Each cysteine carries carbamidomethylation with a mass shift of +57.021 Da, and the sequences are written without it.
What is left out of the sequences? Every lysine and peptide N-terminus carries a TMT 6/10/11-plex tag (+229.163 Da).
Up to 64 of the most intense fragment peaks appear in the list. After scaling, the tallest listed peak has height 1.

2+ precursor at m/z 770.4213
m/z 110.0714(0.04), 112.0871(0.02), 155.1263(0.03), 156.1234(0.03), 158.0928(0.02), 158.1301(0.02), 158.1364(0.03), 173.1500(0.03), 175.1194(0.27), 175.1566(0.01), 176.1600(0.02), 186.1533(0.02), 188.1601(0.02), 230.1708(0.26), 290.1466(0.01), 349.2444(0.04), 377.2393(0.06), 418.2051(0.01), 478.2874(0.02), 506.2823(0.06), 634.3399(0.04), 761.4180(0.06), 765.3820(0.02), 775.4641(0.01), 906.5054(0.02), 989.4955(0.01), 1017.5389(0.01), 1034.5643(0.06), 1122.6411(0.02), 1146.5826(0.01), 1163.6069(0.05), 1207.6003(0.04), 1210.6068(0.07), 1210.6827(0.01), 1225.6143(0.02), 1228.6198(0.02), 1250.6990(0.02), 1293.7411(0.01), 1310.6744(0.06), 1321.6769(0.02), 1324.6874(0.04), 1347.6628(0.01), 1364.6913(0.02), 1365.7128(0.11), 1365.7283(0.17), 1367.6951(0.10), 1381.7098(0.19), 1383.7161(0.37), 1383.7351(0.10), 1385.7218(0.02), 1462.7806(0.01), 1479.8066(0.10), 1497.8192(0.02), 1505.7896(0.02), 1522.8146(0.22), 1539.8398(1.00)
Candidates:
1. FEQMKQDR | 0.99
Modifications: only the fixed ones
Formula: C61[13C]8H112N16[15N]2O19S
Monoisotopic mass: 1538.8281 Da
Mass error: -0.0 ppm
Explained intensity: 55%
Stretches of unproven order: none
Assigned peaks: imm(R-NH3) 112.09, y1-NH3 158.09, y1 175.12, intact tag 230.17, y2 290.15, a1 349.24, b1 377.24, y3 418.21, a2 478.29, b2 506.28, b3 634.34, parent-H2O²⁺ 761.42, b4 765.38, y4 775.46, y5 906.51, y6-NH3 1017.54, y6 1034.56, b5 1122.64, y7-NH3 1146.58, y7 1163.61, b6 1250.70, b7 1365.73, parent 1539.84

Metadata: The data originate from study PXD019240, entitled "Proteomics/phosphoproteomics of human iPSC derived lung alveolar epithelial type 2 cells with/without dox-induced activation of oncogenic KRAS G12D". Taxonomy: Homo sapiens. Sample details: strain: iPSC line with NKX2-1 GFP and SFTPC tdTomato reporters; material: iPSC-derived alveolar epithelial type 2 cells; genotype: doxycycline-inducible KRAS G12D in AAVS1; extract: whole proteome; tmt mix: doxycycline vs vehicle. Enzyme used for proteolysis: trypsin. Tandem mass spectra were obtained on Q Exactive HF-X. Note that fragments of known charge are reported as if singly charged.